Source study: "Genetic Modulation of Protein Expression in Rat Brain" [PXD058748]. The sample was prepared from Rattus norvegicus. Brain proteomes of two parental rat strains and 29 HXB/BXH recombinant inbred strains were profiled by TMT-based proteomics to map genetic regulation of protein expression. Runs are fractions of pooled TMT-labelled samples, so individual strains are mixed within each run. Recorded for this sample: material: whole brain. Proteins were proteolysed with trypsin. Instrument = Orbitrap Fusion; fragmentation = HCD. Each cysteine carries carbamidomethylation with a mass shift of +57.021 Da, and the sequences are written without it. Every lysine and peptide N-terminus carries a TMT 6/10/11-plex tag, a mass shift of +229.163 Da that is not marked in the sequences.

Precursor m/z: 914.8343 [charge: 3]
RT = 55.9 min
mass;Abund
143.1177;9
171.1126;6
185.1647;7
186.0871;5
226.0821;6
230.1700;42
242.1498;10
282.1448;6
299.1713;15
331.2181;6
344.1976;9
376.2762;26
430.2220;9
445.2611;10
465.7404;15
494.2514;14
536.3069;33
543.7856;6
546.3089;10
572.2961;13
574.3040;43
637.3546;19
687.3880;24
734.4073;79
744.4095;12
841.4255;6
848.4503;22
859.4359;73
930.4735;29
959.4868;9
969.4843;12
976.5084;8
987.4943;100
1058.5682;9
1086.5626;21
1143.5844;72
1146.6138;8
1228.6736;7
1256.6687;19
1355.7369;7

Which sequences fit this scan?
TNELGDAGVGLVLQGLQNPTCK
Posterior probability: 0.99
Other contenders: -

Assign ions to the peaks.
[(987.4943, "b(8)+"), (734.4073, "y(4)+"), (859.4359, "b(6)+"), (1143.5844, "b(10)+"), (574.3040, "b(3)+"), (230.1700, "whole tag"), (536.3069, "y(2)+"), (930.4735, "b(7)+"), (376.2762, "y(1)+"), (687.3880, "b(4)+"), (848.4503, "y(5)+"), (1086.5626, "b(9)+"), (1256.6687, "b(11)+"), (637.3546, "y(3)+"), (299.1713, "int LQG"), (969.4843, "b(8)-H2O+"), (744.4095, "b(5)+"), (242.1498, "int LQ"), (546.3089, "a(3)+"), (445.2611, "b(2)+"), (1058.5682, "a(9)+"), (143.1177, "int LG-CO"), (959.4868, "y(6)-NH3+"), (1146.6138, "y(8)+"), (976.5084, "y(6)+"), (1228.6736, "a(11)+"), (1355.7369, "b(12)+"), (841.4255, "b(6)-H2O+"), (331.2181, "b(1)+"), (171.1126, "int LG"), (186.0871, "int QG")]

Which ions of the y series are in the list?
y1, y2, y3, y4, y5, y6 and y8.

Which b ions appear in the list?
b1, b2, b3, b4, b5, b6, b7, b8, b9, b10, b11 and b12.